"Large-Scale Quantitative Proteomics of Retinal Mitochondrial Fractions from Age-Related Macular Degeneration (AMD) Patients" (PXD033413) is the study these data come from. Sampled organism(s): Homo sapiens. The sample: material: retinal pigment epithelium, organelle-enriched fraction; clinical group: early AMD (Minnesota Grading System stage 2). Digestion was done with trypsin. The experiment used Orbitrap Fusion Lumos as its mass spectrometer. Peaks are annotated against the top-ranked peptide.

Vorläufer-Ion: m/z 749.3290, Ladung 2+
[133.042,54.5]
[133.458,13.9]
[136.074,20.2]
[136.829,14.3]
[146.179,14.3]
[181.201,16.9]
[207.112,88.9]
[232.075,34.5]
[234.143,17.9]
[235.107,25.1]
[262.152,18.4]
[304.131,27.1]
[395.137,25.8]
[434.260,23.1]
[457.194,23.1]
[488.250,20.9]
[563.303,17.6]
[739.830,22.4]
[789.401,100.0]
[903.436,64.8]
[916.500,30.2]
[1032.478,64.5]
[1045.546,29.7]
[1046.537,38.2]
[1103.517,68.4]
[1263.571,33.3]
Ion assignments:
789.401,y(7)
207.112,a(2)
1103.517,y(10)
903.436,y(8)
1032.478,y(9)
133.042,Imm-C(cam)
232.075,int(C[+57.0215]A)
395.137,b(3)
235.107,b(2)
457.194,int(PEET)
434.260,y(4)
234.143,y(2)
563.303,y(5)
Likeliest peptide: SFC[+57.0215]AENPEETVSK
Probability correct: 0.99
Modified residues: carbamidomethylation on C3 | Elemental formula: C62H96N16O25S | Precursor mass error: -1.3 ppm | Explained intensity: 67% | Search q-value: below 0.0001 | Source protein: Arrestin-C (ARR3, P36575) | Location: 145-157 | Protein's organism: Homo sapiens